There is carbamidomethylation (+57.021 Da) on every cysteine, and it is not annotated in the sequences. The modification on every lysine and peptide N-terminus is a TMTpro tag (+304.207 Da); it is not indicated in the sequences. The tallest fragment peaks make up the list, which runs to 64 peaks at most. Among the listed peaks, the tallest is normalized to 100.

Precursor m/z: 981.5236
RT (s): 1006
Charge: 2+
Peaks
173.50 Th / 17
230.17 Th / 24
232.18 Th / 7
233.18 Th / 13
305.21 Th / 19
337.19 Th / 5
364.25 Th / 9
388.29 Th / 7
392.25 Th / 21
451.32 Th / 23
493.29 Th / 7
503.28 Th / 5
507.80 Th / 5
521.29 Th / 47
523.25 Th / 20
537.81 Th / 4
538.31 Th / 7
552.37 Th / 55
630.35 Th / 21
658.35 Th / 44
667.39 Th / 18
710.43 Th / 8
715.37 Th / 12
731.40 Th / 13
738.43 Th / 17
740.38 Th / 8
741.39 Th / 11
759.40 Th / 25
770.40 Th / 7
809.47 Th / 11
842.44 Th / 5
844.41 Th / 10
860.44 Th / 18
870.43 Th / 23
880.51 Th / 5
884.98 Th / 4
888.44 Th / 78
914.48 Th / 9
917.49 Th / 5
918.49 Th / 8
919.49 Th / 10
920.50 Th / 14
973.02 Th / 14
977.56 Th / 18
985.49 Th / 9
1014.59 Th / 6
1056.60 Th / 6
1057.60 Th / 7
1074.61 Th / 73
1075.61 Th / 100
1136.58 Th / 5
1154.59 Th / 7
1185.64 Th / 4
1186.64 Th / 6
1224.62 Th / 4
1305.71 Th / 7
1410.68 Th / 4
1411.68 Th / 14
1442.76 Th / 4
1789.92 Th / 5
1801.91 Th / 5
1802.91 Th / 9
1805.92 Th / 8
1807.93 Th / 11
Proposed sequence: SEHTEPPAAADTK (99%)
PTMs: only the fixed ones | Theoretical neutral mass: 1961.0351 Da | Precursor mass error: -1.3 ppm | Matched intensity: 63% | From protein: Na(+)/H(+) exchange regulatory cofactor NHE-RF1 (Nherf1, Q9JJ19) | Taxon: Rattus norvegicus
Labelled peaks: cleaved tag 305.21, int(PPAA) 337.19, a1 364.25, b1 392.25, y1 451.32, a2 493.29, b2-H2O 503.28, b2 521.29, int(PPAAAD) 523.25, y8(2+) 537.81, y2 552.37, a3 630.35, b3 658.35, y3 667.39, a4 731.40, y4 738.43, b4-H2O 741.39, b4 759.40, y5 809.47, a5 860.44, b5-H2O 870.43, y6 880.51, b5 888.44, y7 977.56, b6 985.49, y8-H2O 1056.60, y8-H2O isotope 1057.60, y8 1074.61, y9-H2O 1185.64, y9-H2O isotope 1186.64, b9 1224.62, b11 1410.68

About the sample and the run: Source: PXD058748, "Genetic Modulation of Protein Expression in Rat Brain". The sample was sourced from Rattus norvegicus. Experimental condition: material: whole brain. Protease used: trypsin. MS2 spectra: HCD, acquired on Orbitrap Fusion.